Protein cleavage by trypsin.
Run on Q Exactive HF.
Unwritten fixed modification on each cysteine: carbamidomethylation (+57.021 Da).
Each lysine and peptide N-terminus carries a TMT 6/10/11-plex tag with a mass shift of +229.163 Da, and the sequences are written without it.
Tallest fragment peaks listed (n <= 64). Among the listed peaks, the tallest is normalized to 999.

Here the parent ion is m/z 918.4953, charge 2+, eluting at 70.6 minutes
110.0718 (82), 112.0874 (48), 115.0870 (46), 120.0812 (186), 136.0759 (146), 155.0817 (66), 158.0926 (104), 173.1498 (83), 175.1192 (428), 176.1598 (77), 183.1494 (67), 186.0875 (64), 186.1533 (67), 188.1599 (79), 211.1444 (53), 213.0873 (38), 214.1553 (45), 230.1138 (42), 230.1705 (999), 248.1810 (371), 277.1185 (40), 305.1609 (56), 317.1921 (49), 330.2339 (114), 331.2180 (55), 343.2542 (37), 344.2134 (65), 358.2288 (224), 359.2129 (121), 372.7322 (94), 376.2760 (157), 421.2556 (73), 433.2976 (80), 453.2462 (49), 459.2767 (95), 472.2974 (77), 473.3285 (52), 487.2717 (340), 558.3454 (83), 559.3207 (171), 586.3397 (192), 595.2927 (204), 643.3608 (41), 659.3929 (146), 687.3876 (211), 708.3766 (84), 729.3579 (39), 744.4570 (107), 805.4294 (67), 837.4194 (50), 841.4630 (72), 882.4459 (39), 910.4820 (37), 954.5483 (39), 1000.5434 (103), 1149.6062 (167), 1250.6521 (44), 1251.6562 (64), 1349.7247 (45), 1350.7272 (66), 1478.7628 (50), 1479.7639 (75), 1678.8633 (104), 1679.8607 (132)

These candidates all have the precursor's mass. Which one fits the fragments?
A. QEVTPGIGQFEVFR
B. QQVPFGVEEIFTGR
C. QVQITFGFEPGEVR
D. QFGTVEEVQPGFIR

A
Matched ions (b and y): 13 for A, 5 for B, 4 for C and 3 for D.

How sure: 0.99
Fragment matches:
* 112.0874 = immonium R-NH3
* 120.0812 = immonium F
* 158.0926 = y1-NH3
* 175.1192 = y1
* 230.1705 = cleaved tag
* 305.1609 = y2-NH3
* 330.2339 = a1
* 358.2288 = b1
* 421.2556 = y3
* 453.2462 = internal PGIGQ
* 459.2767 = a2
* 487.2717 = b2
* 558.3454 = a3
* 586.3397 = b3
* 659.3929 = a4
* 687.3876 = b4
* 841.4630 = b6
* 882.4459 = y7
* 954.5483 = b7
* 1149.6062 = y10
* 1250.6521 = y11
* 1251.6562 = y11 isotope
* 1349.7247 = y12
* 1350.7272 = y12 isotope
* 1478.7628 = y13
* 1479.7639 = y13 isotope